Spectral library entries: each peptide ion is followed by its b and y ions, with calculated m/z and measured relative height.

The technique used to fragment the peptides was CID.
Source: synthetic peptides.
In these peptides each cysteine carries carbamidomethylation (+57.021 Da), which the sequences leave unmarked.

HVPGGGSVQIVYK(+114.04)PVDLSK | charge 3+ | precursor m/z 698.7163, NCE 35
1194.627	1 (b12)
1162.647	4 (y9)
1063.578	8 (y8)
1031.563	4 (b11)
979.041	2 (y18²⁺)
932.495	6 (b10)
929.507	100 (y17²⁺)
900.515	5 (y7)
874.460	1 (b16²⁺)
852.470	1 (y15²⁺)
819.411	6 (b9)
816.946	1 (b15²⁺)
795.448	2 (y13²⁺)
718.886	2 (b13²⁺)
691.352	1 (b8)
658.377	13 (y6)
638.369	2 (y10²⁺)
597.817	3 (b12²⁺)
592.284	2 (b7)
581.827	7 (y9²⁺)
561.324	2 (y5)
532.293	4 (y8²⁺)
516.285	4 (b11²⁺)
505.252	2 (b6)
466.751	6 (b10²⁺)
462.256	1 (y4)
450.761	2 (y7²⁺)
410.209	1 (b9²⁺)
347.229	2 (y3)
237.135	13 (b2)

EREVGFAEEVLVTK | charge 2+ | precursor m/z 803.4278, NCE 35
1476.806	2 (y13)
1459.743	19 (b13)
1358.695	64 (b12)
1320.705	5 (y12)
1259.627	41 (b11)
1191.662	5 (y11)
1146.543	39 (b10)
1092.594	9 (y10)
1047.474	39 (b9)
1035.572	4 (y9)
918.432	12 (b8)
888.504	13 (y8)
817.467	5 (y7)
789.389	9 (b7)
738.906	100 (y13²⁺)
730.375	17 (b13²⁺)
718.352	15 (b6)
688.424	12 (y6)
679.851	5 (b12²⁺)
660.856	2 (y12²⁺)
630.317	7 (b11²⁺)
596.335	2 (y11²⁺)
573.775	23 (b10²⁺)
571.283	18 (b5)
559.381	21 (y5)
524.241	16 (b9²⁺)
518.290	3 (y9²⁺)
514.262	6 (b4)
460.313	15 (y4)
459.719	4 (b8²⁺)
444.755	3 (y8²⁺)
415.194	4 (b3)
395.198	1 (b7²⁺)
347.229	10 (y3)
286.151	2 (b2)
248.160	10 (y2)

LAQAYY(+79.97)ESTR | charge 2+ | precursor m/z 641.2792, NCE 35
1168.467	1 (y9)
1107.439	3 (b9)
1097.430	3 (y8)
1006.392	4 (b8)
969.371	83 (y7)
919.360	16 (b7)
898.334	52 (y6)
790.317	7 (b6)
584.737	22 (y9²⁺)
549.219	100 (y8²⁺)
492.241	15 (y4)
449.671	2 (y6²⁺)
384.224	9 (b4)
363.199	28 (y3)
313.187	15 (b3)
276.167	6 (y2)
185.128	1 (b2)

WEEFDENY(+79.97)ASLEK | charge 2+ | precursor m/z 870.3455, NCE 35
1593.578	12 (b12)
1464.536	13 (b11)
1424.562	42 (y11)
1351.451	4 (b10)
1295.519	97 (y10)
1264.419	20 (b9)
1193.382	16 (b8)
1148.451	100 (y9)
1033.424	35 (y8)
950.353	7 (b7)
904.381	52 (y7)
836.310	17 (b6)
790.338	39 (y6)
777.306	18 (y12²⁺)
712.784	24 (y11²⁺)
707.267	37 (b5)
648.263	10 (y10²⁺)
592.240	21 (b4)
574.729	13 (y9²⁺)
547.309	49 (y5)
517.216	3 (y8²⁺)
476.271	27 (y4)
452.694	6 (y7²⁺)
445.172	28 (b3)
395.673	5 (y6²⁺)
389.239	12 (y3)
316.129	23 (b2)
276.155	13 (y2)

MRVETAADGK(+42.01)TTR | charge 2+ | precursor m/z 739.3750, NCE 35
1303.631	3 (b12)
1202.583	3 (b11)
1190.601	15 (y11)
1101.536	8 (b10)
1091.533	8 (y10)
962.490	22 (y9)
931.430	2 (b9)
874.409	99 (b8)
861.442	8 (y8)
790.405	8 (y7)
759.382	4 (b7)
719.368	7 (y6)
688.345	3 (b6)
673.855	2 (y12²⁺)
617.308	2 (b5)
604.341	100 (y5)
547.320	1 (y4)
516.260	11 (b4)
387.217	1 (b3)
377.214	2 (y3)
360.188	1 (y6²⁺)
288.149	4 (b2)
276.167	1 (y2)

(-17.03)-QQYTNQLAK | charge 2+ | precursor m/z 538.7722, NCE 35
930.432	73 (b8)
859.394	57 (b7)
837.446	50 (y7)
746.310	27 (b6)
674.383	78 (y6)
618.252	16 (b5)
573.336	100 (y5)
504.209	69 (b4)
483.256	4 (y8²⁺)
459.293	47 (y4)
419.227	56 (y7²⁺)
403.161	44 (b3)
337.695	2 (y6²⁺)
331.234	26 (y3)
240.098	31 (b2)
230.150	1 (y4²⁺)
218.150	29 (y2)

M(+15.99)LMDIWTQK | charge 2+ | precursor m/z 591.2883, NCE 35
1035.464	12 (b8)
1034.534	7 (y8)
921.450	100 (y7)
907.405	7 (b7)
806.358	25 (b6)
790.409	81 (y6)
675.382	26 (y5)
620.278	24 (b5)
562.298	60 (y4)
517.771	6 (y8²⁺)
507.194	21 (b4)
461.229	6 (y7²⁺)
395.708	1 (y6²⁺)
392.167	34 (b3)
376.219	32 (y3)
275.171	5 (y2)
261.127	25 (b2)

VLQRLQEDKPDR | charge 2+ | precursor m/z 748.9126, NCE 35
1322.706	22 (b11)
1110.627	5 (b9)
1000.506	3 (y8)
982.532	100 (b8)
867.505	9 (b7)
738.462	1 (b6)
630.321	6 (y5)
515.294	67 (y4)
497.319	12 (b4)
387.199	3 (y3)
290.146	1 (y2)

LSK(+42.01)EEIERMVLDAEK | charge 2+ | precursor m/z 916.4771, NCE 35
1685.841	23 (b14)
1556.799	22 (b13)
1485.762	100 (b12)
1461.725	6 (y12)
1370.735	39 (b11)
1332.683	7 (y11)
1257.651	48 (b10)
1203.640	8 (y10)
1158.582	13 (b9)
1090.556	10 (y9)
1027.542	13 (b8)
961.514	16 (y8)
871.441	4 (b7)
859.935	13 (y14²⁺)
843.424	4 (b14²⁺)
816.419	11 (y13²⁺)
805.412	7 (y7)
778.903	4 (b13²⁺)
743.385	8 (b12²⁺)
742.398	4 (b6)
731.366	2 (y12²⁺)
685.871	3 (b11²⁺)
674.372	7 (y6)
666.845	2 (y11²⁺)
629.314	8 (b5)
579.795	4 (b9²⁺)
575.304	19 (y5)
514.275	4 (b8²⁺)
500.271	3 (b4)
462.219	15 (y4)
347.193	29 (y3)
276.155	1 (y2)